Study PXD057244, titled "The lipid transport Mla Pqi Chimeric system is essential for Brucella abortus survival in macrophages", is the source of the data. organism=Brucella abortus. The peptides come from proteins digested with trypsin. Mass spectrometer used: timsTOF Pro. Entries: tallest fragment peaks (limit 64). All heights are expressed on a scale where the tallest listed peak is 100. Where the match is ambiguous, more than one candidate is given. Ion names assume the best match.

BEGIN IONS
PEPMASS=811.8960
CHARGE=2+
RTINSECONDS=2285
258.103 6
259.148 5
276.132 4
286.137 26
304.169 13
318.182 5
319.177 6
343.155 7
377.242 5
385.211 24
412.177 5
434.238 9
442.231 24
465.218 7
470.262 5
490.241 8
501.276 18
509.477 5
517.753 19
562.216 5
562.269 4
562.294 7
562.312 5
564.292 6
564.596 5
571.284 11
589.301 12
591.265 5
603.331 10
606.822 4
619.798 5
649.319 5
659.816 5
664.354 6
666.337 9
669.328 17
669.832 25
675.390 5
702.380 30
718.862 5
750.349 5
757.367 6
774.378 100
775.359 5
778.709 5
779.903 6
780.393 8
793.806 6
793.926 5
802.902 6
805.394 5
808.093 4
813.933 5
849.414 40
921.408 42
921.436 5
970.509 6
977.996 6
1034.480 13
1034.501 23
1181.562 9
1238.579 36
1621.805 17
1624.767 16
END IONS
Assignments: b3 = 286.137, internal GFL = 318.182, b4 = 385.211, y4 = 434.238, b5 = 442.231, internal GFLM(ox) = 465.218, y9++ = 517.753, y5 = 562.294, b6-H2O = 571.284, b6 = 589.301, y11++ = 619.798, y12++ = 669.328, y12++ 13C = 669.832, b7 = 702.380, y13++ = 718.862, y7 = 774.378, p-H2O++ = 802.902, b8 = 849.414, y8 = 921.408, y9 = 1034.501, y10 = 1181.562, y11 = 1238.579
Best hit: DAVVGFLM(ox)PDQASTR [0.99]
Formula: C69H111N19O24S | Calculated monoisotopic mass: 1621.7770 Da | Precursor mass error: +0.3 ppm | Share of listed intensity explained: 63% | From protein: Hypothetical sugar ABC transporter periplasmic sugar-binding protein (BruAb2_0915, Q576Y3) | Location: 27-41 | Taxon: Brucella abortus | Order not fixed by the main ion series: D1-A2, P9-D10, A12-R15